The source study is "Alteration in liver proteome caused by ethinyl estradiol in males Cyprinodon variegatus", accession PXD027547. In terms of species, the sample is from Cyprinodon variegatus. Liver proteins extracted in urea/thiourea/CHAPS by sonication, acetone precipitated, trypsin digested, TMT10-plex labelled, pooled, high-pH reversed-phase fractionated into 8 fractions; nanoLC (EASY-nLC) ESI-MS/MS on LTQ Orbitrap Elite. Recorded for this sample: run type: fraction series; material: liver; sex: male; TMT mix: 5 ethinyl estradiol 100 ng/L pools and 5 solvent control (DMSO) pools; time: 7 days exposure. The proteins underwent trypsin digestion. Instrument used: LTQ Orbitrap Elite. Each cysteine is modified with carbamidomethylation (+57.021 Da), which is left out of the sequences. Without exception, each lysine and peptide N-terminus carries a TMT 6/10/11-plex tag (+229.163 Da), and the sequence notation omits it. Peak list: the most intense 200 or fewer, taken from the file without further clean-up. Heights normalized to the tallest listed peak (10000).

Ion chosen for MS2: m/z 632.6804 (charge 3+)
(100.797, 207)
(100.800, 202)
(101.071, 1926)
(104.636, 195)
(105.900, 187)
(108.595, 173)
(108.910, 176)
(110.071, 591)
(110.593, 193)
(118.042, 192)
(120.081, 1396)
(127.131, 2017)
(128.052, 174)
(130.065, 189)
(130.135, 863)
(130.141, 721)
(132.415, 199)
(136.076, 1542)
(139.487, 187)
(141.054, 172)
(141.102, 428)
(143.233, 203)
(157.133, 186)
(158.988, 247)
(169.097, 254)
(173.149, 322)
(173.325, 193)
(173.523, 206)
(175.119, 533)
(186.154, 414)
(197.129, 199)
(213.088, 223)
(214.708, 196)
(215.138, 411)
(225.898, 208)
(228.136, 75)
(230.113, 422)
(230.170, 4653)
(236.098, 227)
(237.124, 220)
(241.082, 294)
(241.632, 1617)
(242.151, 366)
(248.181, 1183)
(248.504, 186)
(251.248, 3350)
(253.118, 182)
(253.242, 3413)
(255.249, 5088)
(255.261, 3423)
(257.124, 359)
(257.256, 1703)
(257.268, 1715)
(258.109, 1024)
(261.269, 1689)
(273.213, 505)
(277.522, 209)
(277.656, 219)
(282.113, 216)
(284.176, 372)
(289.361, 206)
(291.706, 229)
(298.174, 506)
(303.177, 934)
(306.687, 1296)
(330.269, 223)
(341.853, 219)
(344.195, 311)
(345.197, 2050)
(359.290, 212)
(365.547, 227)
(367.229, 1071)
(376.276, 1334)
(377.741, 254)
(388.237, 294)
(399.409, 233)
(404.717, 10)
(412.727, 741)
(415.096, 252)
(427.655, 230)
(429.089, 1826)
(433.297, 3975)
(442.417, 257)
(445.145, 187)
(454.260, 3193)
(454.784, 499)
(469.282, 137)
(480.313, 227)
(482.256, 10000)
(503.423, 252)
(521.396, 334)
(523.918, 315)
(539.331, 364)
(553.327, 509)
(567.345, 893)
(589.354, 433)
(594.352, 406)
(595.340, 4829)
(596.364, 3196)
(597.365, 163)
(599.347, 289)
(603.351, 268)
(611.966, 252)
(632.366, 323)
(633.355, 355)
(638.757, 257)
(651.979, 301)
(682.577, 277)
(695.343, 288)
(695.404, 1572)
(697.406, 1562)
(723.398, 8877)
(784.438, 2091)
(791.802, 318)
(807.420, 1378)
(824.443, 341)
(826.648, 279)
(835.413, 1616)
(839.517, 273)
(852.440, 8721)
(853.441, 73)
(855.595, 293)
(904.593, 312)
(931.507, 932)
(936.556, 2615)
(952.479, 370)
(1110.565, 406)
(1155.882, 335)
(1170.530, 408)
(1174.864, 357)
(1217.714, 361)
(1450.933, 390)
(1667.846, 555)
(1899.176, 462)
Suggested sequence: DHIQEIFSTYGK - very high, 99%
Modifications: only the fixed ones
Monoisotopic mass: 1895.0195 Da
Error: -0.0 ppm
Matched intensity: 57%
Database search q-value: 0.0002
Residues the ladder does not order: none
Explained peaks: 101.071 = imm. Q | 110.071 = imm. H | 120.081 = imm. F | 127.131 = tag reporter | 130.135 = tag reporter | 130.141 = tag reporter | 136.076 = imm. Y | 230.113 = int QE-CO | 230.170 = cleaved tag | 241.632 = b2²⁺ | 242.151 = int IQ | 258.109 = int QE | 298.174 = b3²⁺ | 345.197 = b1 | 376.276 = y1 | 433.297 = y2 | 454.260 = a2 | 482.256 = b2 | 567.345 = a3 | 595.340 = b3 | 596.364 = y3 | 597.365 = y3 isotope | 695.404 = a4 | 697.406 = y4 | 723.398 = b4 | 784.438 = y5 | 824.443 = a5 | 835.413 = b5-NH3 | 852.440 = b5 | 853.441 = b5 isotope | 931.507 = y6